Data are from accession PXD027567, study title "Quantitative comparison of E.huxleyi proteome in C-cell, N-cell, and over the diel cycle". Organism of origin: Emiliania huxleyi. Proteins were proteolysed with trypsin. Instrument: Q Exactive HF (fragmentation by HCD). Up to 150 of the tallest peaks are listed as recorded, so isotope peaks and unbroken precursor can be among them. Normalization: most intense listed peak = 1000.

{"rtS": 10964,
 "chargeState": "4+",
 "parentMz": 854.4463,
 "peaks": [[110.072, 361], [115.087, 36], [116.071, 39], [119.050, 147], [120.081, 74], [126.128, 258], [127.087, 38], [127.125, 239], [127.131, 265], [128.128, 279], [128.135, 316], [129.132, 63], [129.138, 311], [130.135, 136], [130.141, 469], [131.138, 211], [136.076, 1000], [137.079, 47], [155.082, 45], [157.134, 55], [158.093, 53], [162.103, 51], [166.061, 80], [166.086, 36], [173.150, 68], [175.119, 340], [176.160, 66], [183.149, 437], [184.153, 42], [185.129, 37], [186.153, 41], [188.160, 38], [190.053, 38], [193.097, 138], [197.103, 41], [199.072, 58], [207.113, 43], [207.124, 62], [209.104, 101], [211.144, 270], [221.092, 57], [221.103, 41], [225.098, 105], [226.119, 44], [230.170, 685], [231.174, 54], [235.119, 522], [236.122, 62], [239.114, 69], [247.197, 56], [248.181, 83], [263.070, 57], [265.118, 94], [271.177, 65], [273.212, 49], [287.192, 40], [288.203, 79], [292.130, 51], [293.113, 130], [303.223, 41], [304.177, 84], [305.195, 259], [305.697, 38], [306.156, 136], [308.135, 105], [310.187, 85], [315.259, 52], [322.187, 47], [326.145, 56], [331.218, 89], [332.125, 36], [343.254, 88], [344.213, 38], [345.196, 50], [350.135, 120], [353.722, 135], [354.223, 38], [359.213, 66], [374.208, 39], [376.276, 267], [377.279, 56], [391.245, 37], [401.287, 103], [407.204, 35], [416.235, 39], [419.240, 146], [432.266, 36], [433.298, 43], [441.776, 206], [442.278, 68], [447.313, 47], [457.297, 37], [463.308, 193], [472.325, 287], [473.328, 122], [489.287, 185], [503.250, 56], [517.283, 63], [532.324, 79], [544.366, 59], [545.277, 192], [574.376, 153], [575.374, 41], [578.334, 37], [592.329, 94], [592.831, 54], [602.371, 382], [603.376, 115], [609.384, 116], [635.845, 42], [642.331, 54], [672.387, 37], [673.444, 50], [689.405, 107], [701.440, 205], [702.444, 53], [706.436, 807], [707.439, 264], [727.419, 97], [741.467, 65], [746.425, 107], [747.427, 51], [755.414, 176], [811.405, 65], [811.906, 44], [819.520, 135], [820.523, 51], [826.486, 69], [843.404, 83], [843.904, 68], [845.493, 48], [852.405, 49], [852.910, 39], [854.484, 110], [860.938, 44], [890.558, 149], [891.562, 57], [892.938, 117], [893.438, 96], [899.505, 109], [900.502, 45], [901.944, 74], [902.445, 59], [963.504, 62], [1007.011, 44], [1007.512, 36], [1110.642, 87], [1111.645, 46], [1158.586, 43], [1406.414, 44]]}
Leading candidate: (tmt)-TTGIVM(ox)DSGDGVSHTVPIYEGYALPHAILR [99%]
PTMs: a TMT 6/10/11-plex tag on the N-terminus and oxidation on M6
Elemental formula: C149[13C]4H241N38[15N]O47S
Explained intensity: 76%
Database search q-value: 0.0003
Observed mass: 3413.756 Da
Order not fixed by the main ion series: M6-D7, S8-T15, P17-I18, Y19-E20, G21-Y22
Assigned peaks:
110.072 → H immonium
126.128 → reporter ion
127.125 → reporter ion
127.131 → reporter ion
128.128 → reporter ion
128.135 → reporter ion
129.132 → reporter ion
129.138 → reporter ion
130.135 → reporter ion
130.141 → reporter ion
131.138 → reporter ion
136.076 → Y immonium
137.079 → Y immonium iso1
157.134 → int. AL-CO
158.093 → y1-NH3+
175.119 → y1+
183.149 → int. PI-CO
184.153 → int. PI-CO iso1
185.129 → int. AL
193.097 → int. GY-CO
197.103 → int. SH-CO
207.124 → int. PH-CO
209.104 → int. HA
211.144 → int. PI
221.092 → int. GY
221.103 → int. HT-H2O
225.098 → int. SH
230.170 → intact tag
231.174 → intact tag iso1
235.119 → int. PH
236.122 → int. PH iso1
239.114 → int. HT
263.070 → int. M(ox)D
265.118 → int. YE-CO
271.177 → y2-NH3+
288.203 → y2+
292.130 → int. GYA
293.113 → int. YE
303.223 → a1+
305.195 → y5++
305.697 → y5++ iso1
306.156 → int. PHA
308.135 → int. SHT-H2O
322.187 → int. HAI
326.145 → int. SHT
331.218 → b1+
332.125 → int. YEG-H2O
350.135 → int. YEG
353.722 → y6++
354.223 → y6++ iso1
374.208 → int. PIY
401.287 → y3+
419.240 → int. ALPH
432.266 → b2+
472.325 → y4+
473.328 → y4+ iso1
489.287 → b3+
503.250 → int. PIYE
532.324 → int. PHAIL
574.376 → a4+
602.371 → b4+
603.376 → b4+ iso1
609.384 → y5+
673.444 → a5+
689.405 → y6-NH3+
701.440 → b5+
702.444 → b5+ iso1
706.436 → y6+
707.439 → y6+ iso1
819.520 → y7+
820.523 → y7+ iso1
843.404 → b15-H2O++
843.904 → b15-H2O++ iso1
852.405 → b15++
852.910 → b15++ iso1
890.558 → y8+
891.562 → y8+ iso1
892.938 → b16-H2O++
893.438 → b16-H2O++ iso1
899.505 → b7-CH4SO+
900.502 → b7-CH4SO+ iso1
901.944 → b16++
902.445 → b16++ iso1
963.504 → b7+
1007.011 → b18++
1007.512 → b18++ iso1
1110.642 → y10+
1111.645 → y10+ iso1
1158.586 → b10-CH4SO+